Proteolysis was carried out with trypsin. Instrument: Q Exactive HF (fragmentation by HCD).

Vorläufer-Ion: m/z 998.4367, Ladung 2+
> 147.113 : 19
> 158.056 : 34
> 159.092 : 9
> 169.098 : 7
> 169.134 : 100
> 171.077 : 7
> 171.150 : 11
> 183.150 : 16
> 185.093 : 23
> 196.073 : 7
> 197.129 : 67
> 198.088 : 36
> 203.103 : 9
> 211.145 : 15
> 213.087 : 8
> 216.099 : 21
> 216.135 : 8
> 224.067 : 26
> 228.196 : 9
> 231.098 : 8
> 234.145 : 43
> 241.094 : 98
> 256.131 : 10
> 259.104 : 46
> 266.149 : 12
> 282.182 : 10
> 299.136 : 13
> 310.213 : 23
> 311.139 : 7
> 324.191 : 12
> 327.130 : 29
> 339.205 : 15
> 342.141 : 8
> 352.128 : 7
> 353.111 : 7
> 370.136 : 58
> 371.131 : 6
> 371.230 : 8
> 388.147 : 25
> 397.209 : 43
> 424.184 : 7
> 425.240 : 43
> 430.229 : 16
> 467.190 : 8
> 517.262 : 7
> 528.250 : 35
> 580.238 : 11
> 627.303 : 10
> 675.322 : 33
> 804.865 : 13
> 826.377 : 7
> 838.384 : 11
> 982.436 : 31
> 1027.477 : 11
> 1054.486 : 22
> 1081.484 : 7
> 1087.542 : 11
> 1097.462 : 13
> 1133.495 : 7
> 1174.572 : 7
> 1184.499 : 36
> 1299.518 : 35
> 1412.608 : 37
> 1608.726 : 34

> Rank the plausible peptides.
[Carbamyl]-NTEPVLDSDGSYFMYSK (0.85)

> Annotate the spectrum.
y1 +K at 147.113, y2 +S at 234.145, y3 +Y at 397.209, y4 +M at 528.250, y5 +F at 675.322, y6 +Y at 838.384, y8 +GS at 982.436, y9 +D at 1097.462, y10 +S at 1184.499, y11 +D at 1299.518, y12 +L at 1412.608, y14 +PV at 1608.726, y14²⁺ at 804.865, b1 +[Carbamyl]-N at 158.056, b2 +T at 259.104, b3 +E at 388.147, y2-H2O at 216.135, b2-H2O at 241.094, b3-H2O at 370.136, b4-H2O at 467.190, int(PV-CO) at 169.134, int(PV) at 197.129, int(TE-CO) at 203.103, int(TE-H2O) at 213.087, int(TE) at 231.098, int(PVL) at 310.213, int(YF) at 311.139, int(PVLD) at 425.240, int(PVLDSD) at 627.303

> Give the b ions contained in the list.
b1, b2 and b3.

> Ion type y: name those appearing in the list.
y1, y2, y3, y4, y5, y6, y8, y9, y10, y11, y12 and y14.

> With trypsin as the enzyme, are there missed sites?
Missed sites: 0.

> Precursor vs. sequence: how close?
We calculate m/z 998.4357, so the error is +1.0 ppm.